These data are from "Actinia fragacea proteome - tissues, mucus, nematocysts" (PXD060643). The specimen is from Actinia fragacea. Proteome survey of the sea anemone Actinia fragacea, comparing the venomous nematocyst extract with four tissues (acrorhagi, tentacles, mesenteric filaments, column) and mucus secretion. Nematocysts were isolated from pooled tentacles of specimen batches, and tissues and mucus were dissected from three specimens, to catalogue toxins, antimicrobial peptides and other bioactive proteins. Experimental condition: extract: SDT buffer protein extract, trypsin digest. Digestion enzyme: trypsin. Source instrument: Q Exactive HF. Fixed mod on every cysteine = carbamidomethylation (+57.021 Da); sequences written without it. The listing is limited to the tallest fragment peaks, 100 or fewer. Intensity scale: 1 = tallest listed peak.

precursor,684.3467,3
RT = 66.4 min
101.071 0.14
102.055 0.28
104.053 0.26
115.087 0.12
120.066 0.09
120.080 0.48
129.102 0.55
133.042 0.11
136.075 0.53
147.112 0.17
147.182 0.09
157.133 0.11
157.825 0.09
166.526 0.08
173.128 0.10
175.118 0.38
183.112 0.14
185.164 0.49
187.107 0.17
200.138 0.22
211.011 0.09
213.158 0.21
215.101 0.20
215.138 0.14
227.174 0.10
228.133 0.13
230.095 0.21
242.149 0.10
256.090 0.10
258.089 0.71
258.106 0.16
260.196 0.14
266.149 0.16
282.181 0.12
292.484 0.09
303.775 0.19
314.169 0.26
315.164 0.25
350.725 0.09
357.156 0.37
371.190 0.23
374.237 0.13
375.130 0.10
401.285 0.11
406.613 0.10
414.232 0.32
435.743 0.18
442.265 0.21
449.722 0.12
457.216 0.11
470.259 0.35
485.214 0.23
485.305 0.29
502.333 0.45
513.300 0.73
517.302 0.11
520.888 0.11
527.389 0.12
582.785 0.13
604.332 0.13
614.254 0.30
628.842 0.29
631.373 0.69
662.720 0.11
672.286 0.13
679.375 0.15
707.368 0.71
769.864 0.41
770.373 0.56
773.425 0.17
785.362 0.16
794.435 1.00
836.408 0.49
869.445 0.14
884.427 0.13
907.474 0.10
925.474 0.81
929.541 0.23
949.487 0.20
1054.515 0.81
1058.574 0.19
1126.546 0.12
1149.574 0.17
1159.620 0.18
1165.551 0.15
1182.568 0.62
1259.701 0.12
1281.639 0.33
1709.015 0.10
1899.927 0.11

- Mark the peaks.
  Imm-Q: 101.07
Imm-E: 102.06
Imm-M: 104.05
Imm-C(cam): 133.04
Imm-Y: 136.08
y1+: 175.12
b2-NH3+: 183.11
internal DV-CO: 187.11
b2+: 200.14
internal DV: 215.10
internal TI: 215.14
internal IL: 227.17
internal VQ: 228.13
internal PC-CO: 230.10
internal PC: 258.09
internal QE: 258.11
internal DVV: 314.17
b3+: 315.16
internal VPC: 357.16
y3+: 401.29
b4+: 414.23
internal KDVV: 442.27
internal PCVQ: 485.21
y4-NH3+: 485.31
y4+: 502.33
b5+: 513.30
y9-H2O++: 582.79
internal PCVQE: 614.25
y5+: 631.37
y12++: 769.86
b7+: 770.37
y6+: 794.44
b8+: 869.45
y7+: 925.47
y8+: 1054.52
b10+: 1126.55
y9-NH3+: 1165.55
y9+: 1182.57
y10+: 1281.64

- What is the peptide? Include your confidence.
  AKDVVPCVQEMYETILR
Estimated confidence: confident

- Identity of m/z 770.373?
  The ion at m/z 770.373 is b7+, corresponding to the first 7 residues (AKDVVPC), charge 1+.

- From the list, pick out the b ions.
  b2, b3, b4, b5, b7, b8 and b10.

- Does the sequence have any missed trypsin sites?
  The chain stayed uncut after K2, which makes 1.